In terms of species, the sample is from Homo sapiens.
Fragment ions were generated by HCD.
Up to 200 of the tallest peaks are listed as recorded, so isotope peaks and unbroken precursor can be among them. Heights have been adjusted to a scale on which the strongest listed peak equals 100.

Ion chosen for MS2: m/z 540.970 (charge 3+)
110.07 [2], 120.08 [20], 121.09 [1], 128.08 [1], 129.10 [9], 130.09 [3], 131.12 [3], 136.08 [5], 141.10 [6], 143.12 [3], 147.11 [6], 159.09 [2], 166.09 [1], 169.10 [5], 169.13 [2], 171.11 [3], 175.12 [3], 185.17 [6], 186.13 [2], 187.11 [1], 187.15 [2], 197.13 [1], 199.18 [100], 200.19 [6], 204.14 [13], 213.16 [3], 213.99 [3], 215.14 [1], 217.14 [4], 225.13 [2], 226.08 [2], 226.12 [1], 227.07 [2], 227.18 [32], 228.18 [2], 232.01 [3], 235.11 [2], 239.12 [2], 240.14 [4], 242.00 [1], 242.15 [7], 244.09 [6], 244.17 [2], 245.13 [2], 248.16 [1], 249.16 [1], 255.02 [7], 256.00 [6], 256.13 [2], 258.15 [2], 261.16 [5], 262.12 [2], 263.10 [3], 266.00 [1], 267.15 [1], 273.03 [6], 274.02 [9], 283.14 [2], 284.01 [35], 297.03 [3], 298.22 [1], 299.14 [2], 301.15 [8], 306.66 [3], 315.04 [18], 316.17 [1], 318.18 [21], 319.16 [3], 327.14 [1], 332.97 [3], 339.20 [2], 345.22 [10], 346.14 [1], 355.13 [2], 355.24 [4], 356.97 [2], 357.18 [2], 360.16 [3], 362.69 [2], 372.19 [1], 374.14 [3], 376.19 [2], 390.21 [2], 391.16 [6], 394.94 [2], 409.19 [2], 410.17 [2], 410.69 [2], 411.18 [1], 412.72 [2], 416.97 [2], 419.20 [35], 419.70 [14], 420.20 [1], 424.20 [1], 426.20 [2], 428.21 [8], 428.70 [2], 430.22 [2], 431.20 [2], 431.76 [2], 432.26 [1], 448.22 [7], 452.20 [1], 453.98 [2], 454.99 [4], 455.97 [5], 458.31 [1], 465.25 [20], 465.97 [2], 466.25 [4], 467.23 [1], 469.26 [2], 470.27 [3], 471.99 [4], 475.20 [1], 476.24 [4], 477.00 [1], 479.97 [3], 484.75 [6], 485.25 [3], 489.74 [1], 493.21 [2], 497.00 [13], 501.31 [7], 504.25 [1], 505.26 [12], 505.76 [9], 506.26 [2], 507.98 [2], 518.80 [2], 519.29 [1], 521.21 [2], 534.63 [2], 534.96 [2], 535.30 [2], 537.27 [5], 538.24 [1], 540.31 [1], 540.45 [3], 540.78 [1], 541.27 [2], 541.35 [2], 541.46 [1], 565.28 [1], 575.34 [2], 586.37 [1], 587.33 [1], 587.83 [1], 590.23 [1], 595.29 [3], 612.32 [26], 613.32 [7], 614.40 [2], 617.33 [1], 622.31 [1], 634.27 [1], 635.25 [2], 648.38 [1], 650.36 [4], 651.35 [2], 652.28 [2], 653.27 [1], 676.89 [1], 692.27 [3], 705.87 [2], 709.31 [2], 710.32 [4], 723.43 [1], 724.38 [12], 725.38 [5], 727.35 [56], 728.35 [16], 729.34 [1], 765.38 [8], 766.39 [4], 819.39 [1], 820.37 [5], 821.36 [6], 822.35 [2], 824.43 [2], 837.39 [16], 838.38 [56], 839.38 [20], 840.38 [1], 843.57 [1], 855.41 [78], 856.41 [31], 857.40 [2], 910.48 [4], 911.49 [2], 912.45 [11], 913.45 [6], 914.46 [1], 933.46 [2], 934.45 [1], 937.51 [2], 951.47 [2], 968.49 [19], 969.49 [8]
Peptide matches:
1. (+42.01)-KIQKLLQDFFNGK (0.55)
2. K(+42.01)IQKLLQDFFNGK (0.35)
Measured neutral mass: 1619.888 Da
Labelled peaks (top candidate): [(199.18, "internal LL-CO"), (855.41, "y7"), (838.38, "y7-NH3"), (727.35, "y6"), (419.20, "y7-H2O 2+"), (227.18, "internal LL"), (856.41, "y7 iso1"), (612.32, "y5"), (318.18, "y3"), (839.38, "y7-NH3 iso1"), (465.25, "y4"), (120.08, "immonium F"), (968.49, "y8"), (837.39, "y7-H2O"), (728.35, "y6 iso1"), (419.70, "y7-H2O 2+ iso1"), (204.14, "y2"), (129.10, "y1-H2O"), (969.49, "y8 iso1"), (428.21, "y7 2+"), (301.15, "y3-NH3"), (242.15, "internal IQ"), (613.32, "y5 iso1"), (448.22, "y4-NH3"), (484.75, "y8 2+"), (147.11, "y1"), (244.09, "internal QD"), (200.19, "internal LL-CO iso1"), (391.16, "internal QDF"), (355.24, "internal LLQ"), (710.32, "y6-NH3"), (466.25, "y4 iso1"), (476.24, "y8-NH3 2+"), (263.10, "internal DF"), (130.09, "y1-NH3"), (171.11, "b1"), (143.12, "a1"), (470.27, "internal LLQD"), (595.29, "y5-NH3"), (306.66, "y5 2+"), (485.25, "y8 2+ iso1"), (428.70, "y7 2+ iso1"), (357.18, "internal LQD"), (410.17, "internal DFF"), (535.30, "p-NH3 3+"), (228.18, "internal LL iso1"), (186.13, "y2-H2O"), (951.47, "y8-NH3"), (262.12, "internal FN"), (235.11, "internal DF-CO"), (840.38, "y7-NH3 iso2"), (729.34, "y6 iso2"), (121.09, "immonium F iso1"), (504.25, "internal LQDF"), (187.11, "y2-NH3")]